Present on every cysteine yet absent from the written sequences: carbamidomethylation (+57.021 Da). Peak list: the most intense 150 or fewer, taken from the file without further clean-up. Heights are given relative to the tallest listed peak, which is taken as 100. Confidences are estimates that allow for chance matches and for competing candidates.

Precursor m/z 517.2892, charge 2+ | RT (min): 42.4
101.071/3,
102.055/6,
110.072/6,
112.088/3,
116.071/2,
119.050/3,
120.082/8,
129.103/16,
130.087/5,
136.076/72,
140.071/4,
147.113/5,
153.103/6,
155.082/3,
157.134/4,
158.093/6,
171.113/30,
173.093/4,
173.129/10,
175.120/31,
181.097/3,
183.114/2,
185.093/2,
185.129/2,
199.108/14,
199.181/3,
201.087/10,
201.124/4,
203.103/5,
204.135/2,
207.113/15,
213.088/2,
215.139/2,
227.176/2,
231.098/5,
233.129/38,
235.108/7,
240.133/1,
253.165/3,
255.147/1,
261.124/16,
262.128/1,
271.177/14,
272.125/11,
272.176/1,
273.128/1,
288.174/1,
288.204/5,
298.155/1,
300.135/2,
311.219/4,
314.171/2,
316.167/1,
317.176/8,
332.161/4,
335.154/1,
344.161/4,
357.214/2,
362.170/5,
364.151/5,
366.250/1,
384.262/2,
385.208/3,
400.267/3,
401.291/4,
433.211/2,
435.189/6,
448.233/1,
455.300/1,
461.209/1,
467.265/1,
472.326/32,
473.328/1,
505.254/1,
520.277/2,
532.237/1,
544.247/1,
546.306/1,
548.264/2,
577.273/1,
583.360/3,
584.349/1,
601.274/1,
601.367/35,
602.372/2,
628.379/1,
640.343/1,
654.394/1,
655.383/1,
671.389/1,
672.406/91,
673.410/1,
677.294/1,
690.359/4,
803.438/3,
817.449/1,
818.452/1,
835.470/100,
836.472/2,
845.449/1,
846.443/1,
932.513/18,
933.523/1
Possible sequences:
  TPYAEAILR	0.99
Mods: none; Calculated mass: 1032.5604 Da; Explained intensity: 78%; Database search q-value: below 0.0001
Labelled peaks: 102.055 is imm. E, 112.088 is imm. R-17, 136.076 is imm. Y, 157.134 is internal AI-28, 158.093 is y(1)-17, 171.113 is a(2), 173.093 is internal AE-28, 175.120 is y(1), 181.097 is b(2)-18, 185.129 is internal AI, 199.108 is b(2), 199.181 is internal IL-28, 201.087 is internal AE, 207.113 is internal YA-28, 227.176 is internal IL, 233.129 is internal PY-28, 235.108 is internal YA, 261.124 is internal PY, 262.128 is internal PY iso1, 271.177 is y(2)-17, 272.125 is internal AEA, 273.128 is internal AEA iso1, 288.204 is y(2), 314.171 is internal EAI, 332.161 is internal PYA, 344.161 is b(3)-18, 362.170 is b(3), 364.151 is internal YAE, 384.262 is y(3)-17, 385.208 is internal AEAI, 401.291 is y(3), 433.211 is b(4), 435.189 is internal YAEA, 455.300 is y(4)-17, 472.326 is y(4), 473.328 is y(4) iso1, 544.247 is b(5)-18, 583.360 is y(5)-18, 601.367 is y(5), 602.372 is y(5) iso1, 654.394 is y(6)-18, 655.383 is y(6)-17, 672.406 is y(6), 673.410 is y(6) iso1, 835.470 is y(7), 836.472 is y(7) iso1

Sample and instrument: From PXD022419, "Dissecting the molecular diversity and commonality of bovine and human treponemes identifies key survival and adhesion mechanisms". The peptides come from proteins digested with trypsin. The experiment used Q Exactive as its mass spectrometer.